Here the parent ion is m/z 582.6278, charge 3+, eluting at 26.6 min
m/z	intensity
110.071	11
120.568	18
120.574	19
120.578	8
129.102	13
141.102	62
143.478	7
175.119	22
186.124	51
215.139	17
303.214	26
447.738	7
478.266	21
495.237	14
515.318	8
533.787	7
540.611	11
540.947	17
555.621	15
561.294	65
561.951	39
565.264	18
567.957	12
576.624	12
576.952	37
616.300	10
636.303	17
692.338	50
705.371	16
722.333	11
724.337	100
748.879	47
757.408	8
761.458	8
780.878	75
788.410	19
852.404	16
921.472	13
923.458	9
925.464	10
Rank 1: K[Carbamidomethyl]LSELEHM[Oxidation]C[Carbamidomethyl]LEKR
Confidence: 70%
Next best: [Carbamidomethyl]-KLSELEHM[Oxidation]C[Carbamidomethyl]LEKR, probability 20%
The fragments leave the site open.
Peak identities under the best match: 175.119 [y1] | 303.214 [y2] | 705.371 [y5] | 852.404 [y6] | 495.237 [y7++] | 616.300 [y9++] | 724.337 [y11++] | 780.878 [y12++] | 757.408 [b6] | 447.738 [b7++] | 722.333 [b11++] | 788.410 [y6-CH4SO] | 925.464 [y7-CH4SO] | 692.338 [y11-CH4SO++] | 748.879 [y12-CH4SO++] | 141.102 [b2-H2O++] | 561.294 [precursor-CH4SO+++] | 576.624 [precursor-H2O+++] | 576.952 [precursor-NH3+++] | 110.071 [immonium H]

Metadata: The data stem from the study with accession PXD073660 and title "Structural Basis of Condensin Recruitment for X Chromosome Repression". Source organism: Caenorhabditis elegans. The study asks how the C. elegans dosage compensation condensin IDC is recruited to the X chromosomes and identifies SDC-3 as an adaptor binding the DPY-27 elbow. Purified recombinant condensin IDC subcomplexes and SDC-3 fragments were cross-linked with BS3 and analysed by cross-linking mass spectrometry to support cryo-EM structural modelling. Recorded for this sample: treatment: BS3 cross-linking; dose: 0.5 mM BS3; extract: in-gel trypsin digest of cross-linked bands. The peptides result from digestion with trypsin. Data acquired on Orbitrap Ascend.